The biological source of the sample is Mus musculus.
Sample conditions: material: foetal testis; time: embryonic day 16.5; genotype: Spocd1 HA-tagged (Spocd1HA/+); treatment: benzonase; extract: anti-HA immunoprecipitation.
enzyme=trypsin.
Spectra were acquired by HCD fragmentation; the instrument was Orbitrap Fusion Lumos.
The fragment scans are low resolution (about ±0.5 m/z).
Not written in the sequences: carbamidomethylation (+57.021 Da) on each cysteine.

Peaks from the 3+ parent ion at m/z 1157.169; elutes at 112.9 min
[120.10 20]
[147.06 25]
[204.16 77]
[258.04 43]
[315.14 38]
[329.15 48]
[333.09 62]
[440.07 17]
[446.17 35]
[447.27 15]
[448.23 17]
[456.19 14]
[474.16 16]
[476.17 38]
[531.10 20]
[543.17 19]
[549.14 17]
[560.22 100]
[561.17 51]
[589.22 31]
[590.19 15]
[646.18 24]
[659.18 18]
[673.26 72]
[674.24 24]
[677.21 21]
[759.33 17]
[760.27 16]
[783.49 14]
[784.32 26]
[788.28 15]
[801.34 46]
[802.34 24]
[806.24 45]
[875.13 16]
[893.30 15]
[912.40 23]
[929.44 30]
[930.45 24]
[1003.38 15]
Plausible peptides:
1. DGCSEQESQPCAFIGIGNSDQEMQQLNLEGK 0.99
PTMs: only the fixed ones
Molecular formula: C140H221N41O56S3
Matched intensity: 67%
Species: Mus musculus
Residues the ladder does not order: D1-E5, Q9-M23
Assignments: [(147.06, "y1+ +K"), (204.16, "y2+ +G"), (333.09, "y3+ +E"), (446.17, "y4+ +L"), (560.22, "y5+ +N"), (673.26, "y6+ +L"), (801.34, "y7+ +Q"), (929.44, "y8+ +Q"), (549.14, "b5+"), (677.21, "b6+ +Q"), (806.24, "b7+ +E"), (893.30, "b8+ +S"), (543.17, "y5-NH3+"), (784.32, "y7-NH3+"), (912.40, "y8-NH3+"), (531.10, "b5-H2O+"), (659.18, "b6-H2O+"), (788.28, "b7-H2O+"), (875.13, "b8-H2O+"), (1003.38, "b9-H2O+"), (315.14, "y3-H2O+ or b3-H2O+"), (120.10, "imm. F"), (674.24, "y6+ isotope"), (802.34, "y7+ isotope")]